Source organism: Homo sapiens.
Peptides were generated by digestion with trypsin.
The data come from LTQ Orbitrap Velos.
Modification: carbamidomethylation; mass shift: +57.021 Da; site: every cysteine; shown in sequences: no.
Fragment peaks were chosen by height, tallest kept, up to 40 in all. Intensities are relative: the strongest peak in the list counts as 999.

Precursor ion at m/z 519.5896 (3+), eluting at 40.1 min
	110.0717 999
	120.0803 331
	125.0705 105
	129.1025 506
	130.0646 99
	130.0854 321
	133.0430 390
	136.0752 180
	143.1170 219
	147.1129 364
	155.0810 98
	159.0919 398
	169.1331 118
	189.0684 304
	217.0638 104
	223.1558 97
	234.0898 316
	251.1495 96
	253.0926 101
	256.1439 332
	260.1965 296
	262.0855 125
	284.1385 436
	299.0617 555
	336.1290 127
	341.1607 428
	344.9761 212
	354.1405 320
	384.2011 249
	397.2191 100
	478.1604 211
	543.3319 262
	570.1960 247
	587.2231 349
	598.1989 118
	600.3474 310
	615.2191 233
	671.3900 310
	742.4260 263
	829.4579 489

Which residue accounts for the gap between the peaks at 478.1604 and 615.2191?
Delta = 137.0587; match: histidine (H) (residue mass 137.0589).

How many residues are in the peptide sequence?
14 residues long.

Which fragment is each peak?
147.1129,y1 +K
260.1965,y2 +L
543.3319,y4 +PW
600.3474,y5 +G
671.3900,y6 +A
742.4260,y7 +A
829.4579,y8 +S
262.0855,b2 +CT
478.1604,b4 +TD
615.2191,b5 +H
129.1025,y1-H2O
130.0854,y1-NH3
133.0430,a1
234.0898,a2
587.2231,a5
155.0810,GP internal
223.1558,HI-CO internal
251.1495,HI internal
253.0926,DH internal
256.1439,PW-CO internal
284.1385,PW internal
336.1290,TDH-H2O internal
341.1607,GPW internal
354.1405,TDH internal
110.0717,imm. H
159.0919,imm. W

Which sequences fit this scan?
1. CTTDHISAAGPWLK (confident)

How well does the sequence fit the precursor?
Theoretical m/z = 519.5890, thus error = +1.1 ppm.